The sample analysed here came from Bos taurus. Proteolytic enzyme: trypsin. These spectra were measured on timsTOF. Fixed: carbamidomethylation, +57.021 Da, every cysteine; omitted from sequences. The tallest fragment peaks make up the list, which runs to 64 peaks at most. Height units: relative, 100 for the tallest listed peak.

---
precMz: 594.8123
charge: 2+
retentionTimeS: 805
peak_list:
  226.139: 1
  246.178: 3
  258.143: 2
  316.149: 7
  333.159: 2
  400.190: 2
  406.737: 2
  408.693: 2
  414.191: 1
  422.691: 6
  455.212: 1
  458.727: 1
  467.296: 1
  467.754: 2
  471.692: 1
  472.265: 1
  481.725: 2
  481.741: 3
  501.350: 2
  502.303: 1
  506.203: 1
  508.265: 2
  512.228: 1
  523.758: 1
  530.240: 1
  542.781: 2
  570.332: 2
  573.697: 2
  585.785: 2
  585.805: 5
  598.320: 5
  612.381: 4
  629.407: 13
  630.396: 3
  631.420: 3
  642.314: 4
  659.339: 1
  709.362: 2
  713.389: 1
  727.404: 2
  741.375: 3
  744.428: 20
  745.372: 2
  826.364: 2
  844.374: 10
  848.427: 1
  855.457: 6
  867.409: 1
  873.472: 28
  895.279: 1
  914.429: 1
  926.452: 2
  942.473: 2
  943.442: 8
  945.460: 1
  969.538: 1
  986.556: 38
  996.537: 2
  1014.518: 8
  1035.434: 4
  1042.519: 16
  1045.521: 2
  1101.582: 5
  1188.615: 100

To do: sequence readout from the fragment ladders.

The 2+ precursor ion, m/z 594.8123, has neutral mass 1187.610 Da.

y ladder from the C-terminus, baseline water + proton = 19.018:
y2 246.178: +227.160 = a gap (could be K + V, in either order)
y4 501.350: +255.172 = a gap (could be R + V, in either order)
y5 629.407: +128.057 = Q
y6 744.428: +115.021 = D
y7 873.472: +129.044 = E
y8 986.556: +113.084 = L/I
y9 1101.582: +115.026 = D
Final y -> MH+: 87.04 = S

The b ions, taken from the N-terminus, build up from a proton (1.007):
b ion 316.149: +315.142 = a gap (could be E + W, in either order)
b ion 844.374: +528.225 = an unread stretch
b ion 943.442: +99.068 = V
b ion 1042.519: +99.077 = V
How far from the last b ion to MH+ minus water? 128.09 = K

Given the precursor mass, the b ion at 844.374 and the y ion at 501.350 break bonds that are 156.10 apart: R

The spectrum is assigned to SDLEDQRVVK, calculated mass 1187.615 Da. Caveat: nothing in these steps tells L from I.

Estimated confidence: 99%
Identified fragments:
246.178: y2
316.149: b3
400.190: internal-DQR
422.691: b7^2+
501.350: y4
542.781: y9-17^2+
585.805: prec-18^2+
612.381: y5-17
629.407: y5
727.404: y6-17
744.428: y6
826.364: b7-18
844.374: b7
855.457: y7-18
873.472: y7
943.442: b8
969.538: y8-17
986.556: y8
1014.518: a9
1042.519: b9
1101.582: y9
1188.615: prec